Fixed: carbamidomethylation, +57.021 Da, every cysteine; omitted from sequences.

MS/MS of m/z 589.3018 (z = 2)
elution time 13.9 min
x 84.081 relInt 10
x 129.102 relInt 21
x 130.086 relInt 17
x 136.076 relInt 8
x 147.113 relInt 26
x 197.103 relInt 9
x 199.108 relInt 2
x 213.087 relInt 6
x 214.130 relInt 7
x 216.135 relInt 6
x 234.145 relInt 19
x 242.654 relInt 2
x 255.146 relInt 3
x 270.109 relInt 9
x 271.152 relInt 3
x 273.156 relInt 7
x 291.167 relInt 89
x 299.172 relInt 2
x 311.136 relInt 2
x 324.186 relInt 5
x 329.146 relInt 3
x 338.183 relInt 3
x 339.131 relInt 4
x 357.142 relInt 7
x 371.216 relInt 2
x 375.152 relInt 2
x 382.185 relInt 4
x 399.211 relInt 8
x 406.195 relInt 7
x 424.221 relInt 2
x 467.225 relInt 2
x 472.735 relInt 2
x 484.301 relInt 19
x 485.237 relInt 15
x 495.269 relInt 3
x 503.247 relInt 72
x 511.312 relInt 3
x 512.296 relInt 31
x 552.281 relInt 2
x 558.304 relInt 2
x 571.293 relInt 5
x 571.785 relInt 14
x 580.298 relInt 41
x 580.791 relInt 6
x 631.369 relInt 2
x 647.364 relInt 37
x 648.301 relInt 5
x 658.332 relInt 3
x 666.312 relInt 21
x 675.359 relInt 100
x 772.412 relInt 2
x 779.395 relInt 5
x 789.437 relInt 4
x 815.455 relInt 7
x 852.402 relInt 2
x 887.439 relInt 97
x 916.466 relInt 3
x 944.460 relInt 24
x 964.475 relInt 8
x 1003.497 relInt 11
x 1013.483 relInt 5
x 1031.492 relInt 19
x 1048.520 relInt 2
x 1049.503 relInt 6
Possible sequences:
1. GRGQIYPDGSK, confident, 99%
Modifications: none
Molecular formula: C50H80N16O17
Monoisotopic mass: 1176.5887 Da
Error: +0.3 ppm
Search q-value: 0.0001
Observed mass: 1176.589 Da
Residues whose order the peaks leave open: G1-R2
Ion assignments:
* 84.081 = immonium K-NH3
* 129.102 = y1-H2O
* 130.086 = y1-NH3
* 136.076 = immonium Y
* 147.113 = y1
* 197.103 = b2-NH3
* 213.087 = internal-PD
* 214.130 = b2
* 216.135 = y2-H2O
* 234.145 = y2
* 270.109 = internal-PDG
* 271.152 = b3
* 273.156 = y3-H2O
* 291.167 = y3
* 299.172 = internal-GQI
* 338.183 = b6(2+)
* 357.142 = internal-PDGS
* 371.216 = a4
* 382.185 = b4-NH3
* 399.211 = b4
* 406.195 = y4
* 472.735 = b9(2+)
* 484.301 = a5
* 485.237 = y5-H2O
* 495.269 = b5-NH3
* 503.247 = y5
* 512.296 = b5
* 552.281 = y10-NH3(2+)
* 580.298 = p-H2O(2+)
* 580.791 = p-NH3(2+)
* 647.364 = a6
* 648.301 = y6-H2O
* 658.332 = b6-NH3
* 666.312 = y6
* 675.359 = b6
* 772.412 = b7
* 779.395 = y7
* 887.439 = b8
* 916.466 = a9
* 944.460 = b9
* 964.475 = y9
* 1003.497 = a10
* 1013.483 = b10-H2O
* 1031.492 = b10

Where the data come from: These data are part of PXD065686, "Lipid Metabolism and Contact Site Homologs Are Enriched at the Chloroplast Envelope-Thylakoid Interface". Organism of origin: Lathyrus oleraceus. Sample conditions: material: chloroplast membrane fraction; extract: sucrose gradient membrane fraction, in-gel tryptic digest. Peptides were generated by digestion with trypsin. MS/MS acquired on Orbitrap Eclipse.